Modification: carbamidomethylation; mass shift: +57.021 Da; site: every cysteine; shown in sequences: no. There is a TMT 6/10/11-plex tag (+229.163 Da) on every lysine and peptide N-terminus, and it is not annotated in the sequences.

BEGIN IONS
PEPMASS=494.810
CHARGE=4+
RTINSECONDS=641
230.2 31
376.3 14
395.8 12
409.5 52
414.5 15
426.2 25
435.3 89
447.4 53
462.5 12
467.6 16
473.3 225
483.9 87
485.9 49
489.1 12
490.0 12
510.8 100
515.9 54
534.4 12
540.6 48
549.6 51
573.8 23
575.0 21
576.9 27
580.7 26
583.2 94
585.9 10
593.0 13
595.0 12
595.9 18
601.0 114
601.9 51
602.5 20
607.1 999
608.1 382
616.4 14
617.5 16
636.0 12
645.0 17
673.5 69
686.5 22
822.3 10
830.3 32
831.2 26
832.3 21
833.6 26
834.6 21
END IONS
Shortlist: {"TKEEKPEAK": "99%"}
Modifications: only the fixed ones
Monoisotopic mass: 1975.2125 Da
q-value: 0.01
Observed mass: 1975.211 Da
Labelled peaks: b7+++ (510.8), b5+++ (435.3), y4+ (673.5), y5++ (515.9), y2+ (447.4), b3++ (409.5), y6++ (580.7)

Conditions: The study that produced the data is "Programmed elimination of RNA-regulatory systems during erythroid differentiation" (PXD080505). Species listed for the study: Homo sapiens and Mus musculus. Experimental condition: material: sorted blood reticulocytes; method: TMT multiplexed, SPS-MS3 with FAIMS; fraction: BPRP fraction 07. The enzyme used for digestion was trypsin. MS/MS fragmentation: CID. Fragment masses are of low resolution, good to about 0.5 m/z.